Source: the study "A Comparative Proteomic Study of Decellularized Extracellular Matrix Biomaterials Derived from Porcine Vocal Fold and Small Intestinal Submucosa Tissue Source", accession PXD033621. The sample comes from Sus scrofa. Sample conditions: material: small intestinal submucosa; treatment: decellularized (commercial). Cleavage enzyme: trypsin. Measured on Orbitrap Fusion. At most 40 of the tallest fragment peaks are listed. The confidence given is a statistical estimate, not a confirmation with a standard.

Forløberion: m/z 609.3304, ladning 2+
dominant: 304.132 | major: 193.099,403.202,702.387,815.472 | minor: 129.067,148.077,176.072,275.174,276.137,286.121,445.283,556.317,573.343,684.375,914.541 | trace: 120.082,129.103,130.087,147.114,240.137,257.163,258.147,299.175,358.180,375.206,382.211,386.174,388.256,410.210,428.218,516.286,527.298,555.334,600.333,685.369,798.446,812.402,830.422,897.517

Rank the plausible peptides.
[Formyl]-FQVLEQGLQK - highly likely, 85%; something unlisted - less likely, 15%

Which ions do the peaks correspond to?
120.082 → imm F
129.103 → y1-H2O
130.087 → y1-NH3
147.114 → y1
148.077 → a1
176.072 → b1
257.163 → y2-H2O
258.147 → y2-NH3
275.174 → y2
276.137 → a2
286.121 → b2-H2O
299.175 → internal-QGL
304.132 → b2
375.206 → a3
386.174 → b3-NH3
388.256 → y3
403.202 → b3
428.218 → internal-LEQG
445.283 → y4
516.286 → b4
556.317 → y5-NH3
573.343 → y5
600.333 → p-H2O^2
684.375 → y6-H2O
702.387 → y6
798.446 → y7-NH3
812.402 → b7-H2O
815.472 → y7
830.422 → b7
897.517 → y8-NH3
914.541 → y8

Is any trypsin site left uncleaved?
Missed sites: 0.

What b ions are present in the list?
b1, b2, b3, b4 and b7.

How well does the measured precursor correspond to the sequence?
A theoretical m/z of 609.3299 puts the error at +0.9 ppm.

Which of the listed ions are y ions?
y1, y2, y3, y4, y5, y6, y7 and y8.